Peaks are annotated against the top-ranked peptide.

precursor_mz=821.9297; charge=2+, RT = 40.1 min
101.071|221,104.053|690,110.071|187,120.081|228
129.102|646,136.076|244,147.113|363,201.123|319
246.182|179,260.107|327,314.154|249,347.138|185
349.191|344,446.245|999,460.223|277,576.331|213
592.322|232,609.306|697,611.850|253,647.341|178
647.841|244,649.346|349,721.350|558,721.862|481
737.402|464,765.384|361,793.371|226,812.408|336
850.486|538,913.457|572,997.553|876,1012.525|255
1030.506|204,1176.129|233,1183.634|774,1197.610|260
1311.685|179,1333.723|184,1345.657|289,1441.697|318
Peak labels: y1 = 147.113; y2 = 246.182; y3 = 349.191; y4 = 446.245; y5 = 609.306; y6 = 737.402; y7 = 850.486; y8 = 997.553; y9 = 1183.634; y9(2+) = 592.322; y10 = 1311.685; y12(2+) = 765.384; b2 = 201.123; b4 = 460.223; b6 = 793.371; b9 = 1197.610; b10(2+) = 647.841; y1-H2O = 129.102; b3-H2O = 314.154; internal MQ = 260.107; internal SMQ = 347.138; imm. Q = 101.071; imm. M = 104.053; imm. F = 120.081; imm. Y = 136.076
Peptide: LSMQWFLKYPCVK
Certainty: 0.99
Mods: none
Formula: C79H119N17O17S2
Precursor mass error: +2.3 ppm
Explained intensity: 69%
Bond coverage: 12 of 12
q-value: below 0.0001
From protein: Valine--tRNA ligase (valS, B2UMS7)
Likely interfering peptide: LDGKRPVLASNAVGGESALRLMDMLAPGGSMVTYGAMSRK [z=5] - y6 = 649.346; y7 = 812.408; y8 = 913.457; y9 = 1012.525; y14 = 1441.697

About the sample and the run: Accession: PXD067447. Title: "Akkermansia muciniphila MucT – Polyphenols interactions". The sample comes from Akkermansia muciniphila ATCC BAA-835. Recorded for this sample: strain: MucT (ATCC BAA-835); material: cells; medium: basal medium; treatment: vehicle control; time: 21 h. Proteins were proteolysed with trypsin. Tandem mass spectra were obtained on Orbitrap Exploris 480 by means of HCD fragmentation.